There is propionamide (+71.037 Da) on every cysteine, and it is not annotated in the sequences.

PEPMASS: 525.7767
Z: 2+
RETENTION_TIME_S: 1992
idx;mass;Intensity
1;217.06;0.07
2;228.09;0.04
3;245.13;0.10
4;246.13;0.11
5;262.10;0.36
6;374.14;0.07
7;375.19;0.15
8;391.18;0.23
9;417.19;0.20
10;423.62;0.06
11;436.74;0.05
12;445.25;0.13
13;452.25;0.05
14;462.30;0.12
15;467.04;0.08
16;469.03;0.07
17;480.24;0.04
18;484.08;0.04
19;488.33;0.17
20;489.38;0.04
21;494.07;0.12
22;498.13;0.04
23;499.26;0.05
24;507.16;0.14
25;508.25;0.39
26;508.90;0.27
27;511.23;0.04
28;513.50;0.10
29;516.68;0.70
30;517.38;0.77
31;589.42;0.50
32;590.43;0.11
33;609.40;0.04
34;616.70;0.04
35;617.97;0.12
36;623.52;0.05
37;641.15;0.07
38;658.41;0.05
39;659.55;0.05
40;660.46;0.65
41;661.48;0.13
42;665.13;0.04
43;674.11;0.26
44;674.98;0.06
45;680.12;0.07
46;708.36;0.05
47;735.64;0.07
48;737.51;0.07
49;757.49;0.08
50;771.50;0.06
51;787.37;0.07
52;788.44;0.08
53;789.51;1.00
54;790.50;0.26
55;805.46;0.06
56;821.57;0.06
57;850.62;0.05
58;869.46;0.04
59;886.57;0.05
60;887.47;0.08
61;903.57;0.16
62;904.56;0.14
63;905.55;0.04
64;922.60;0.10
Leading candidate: FNEATLEVK
Posterior probability: 0.99
PTMs: none
Formula: C47H75N11O16
Error: -0.5 ppm
Intensity explained: 57%
Bond coverage: 7 of 8
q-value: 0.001
Precursor neutral mass: 1049.539 Da
Order not shown by the fragments: V8-K9
Annotation: 789.51 [y7], 516.68 [precursor-H2O²⁺], 660.46 [y6], 589.42 [y5], 262.10 [b2], 790.50 [y7 M+1], 391.18 [b3], 488.33 [y4], 903.57 [y8], 375.19 [y3], 445.25 [b4-NH3], 661.48 [y6 M+1], 462.30 [b4], 590.43 [y5 M+1], 246.13 [y2], 245.13 [b2-NH3], 887.47 [b8-NH3], 788.44 [b7-NH3], 787.37 [b7-H2O], 374.14 [b3-NH3], 805.46 [b7], 771.50 [y7-H2O], 452.25 [y8²⁺], 658.41 [b6-H2O], 489.38 [y4 M+1]

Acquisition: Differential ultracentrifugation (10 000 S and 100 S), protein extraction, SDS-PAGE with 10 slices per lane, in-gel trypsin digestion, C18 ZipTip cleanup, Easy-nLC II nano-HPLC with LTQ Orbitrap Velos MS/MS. Experimental condition: run type: fraction series; organism: Methanosaeta and Candidatus Velamenicoccus archaeovorus (enrichment culture); material: cells; medium: methanogenic medium with limonene as carbon source; fraction: gel slice 01. Cleaved with trypsin. Peptides were fragmented with CID and the spectra were recorded on LTQ Orbitrap Velos. Fragment tolerance: 0.5 m/z.